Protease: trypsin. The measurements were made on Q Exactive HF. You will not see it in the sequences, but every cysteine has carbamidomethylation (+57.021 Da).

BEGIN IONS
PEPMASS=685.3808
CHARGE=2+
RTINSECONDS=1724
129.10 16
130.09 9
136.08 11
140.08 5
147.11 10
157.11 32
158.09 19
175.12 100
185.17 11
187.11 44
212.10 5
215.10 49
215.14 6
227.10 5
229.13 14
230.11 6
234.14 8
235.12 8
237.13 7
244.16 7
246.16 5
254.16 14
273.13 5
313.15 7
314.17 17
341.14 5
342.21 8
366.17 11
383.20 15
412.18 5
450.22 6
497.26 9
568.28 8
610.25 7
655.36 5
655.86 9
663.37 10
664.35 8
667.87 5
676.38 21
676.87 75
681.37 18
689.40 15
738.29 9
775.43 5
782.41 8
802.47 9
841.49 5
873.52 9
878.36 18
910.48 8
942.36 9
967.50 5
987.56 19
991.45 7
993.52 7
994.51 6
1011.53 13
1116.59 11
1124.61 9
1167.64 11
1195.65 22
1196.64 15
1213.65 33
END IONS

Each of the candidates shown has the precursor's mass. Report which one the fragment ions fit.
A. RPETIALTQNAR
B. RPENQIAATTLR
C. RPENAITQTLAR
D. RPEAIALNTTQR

C: RPENAITQTLAR. Per candidate, the matched b and y ions number 9 for A, 8 for B, 17 for C and 7 for D.

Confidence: almost certain
Ions assigned:
m/z 175.12: y1
m/z 246.16: y2
m/z 689.40: y6
m/z 802.47: y7
m/z 873.52: y8
m/z 987.56: y9
m/z 1116.59: y10
m/z 1213.65: y11
m/z 254.16: b2
m/z 383.20: b3
m/z 568.28: b5
m/z 681.37: b6
m/z 782.41: b7
m/z 910.48: b8
m/z 1011.53: b9
m/z 1124.61: b10
m/z 1195.65: b11
m/z 157.11: y1-18
m/z 158.09: y1-17
m/z 229.13: y2-17
m/z 342.21: y3-17
m/z 1196.64: y11-17
m/z 237.13: b2-17
m/z 366.17: b3-17
m/z 663.37: b6-18
m/z 664.35: b6-17
m/z 993.52: b9-18
m/z 994.51: b9-17
m/z 497.26: b9-18^2
m/z 676.38: precursor-18^2
m/z 676.87: precursor-17^2
m/z 212.10: int. TQ-18
m/z 215.14: int. IT
m/z 227.10: int. PE
m/z 230.11: int. TQ
m/z 341.14: int. PEN
m/z 412.18: int. PENA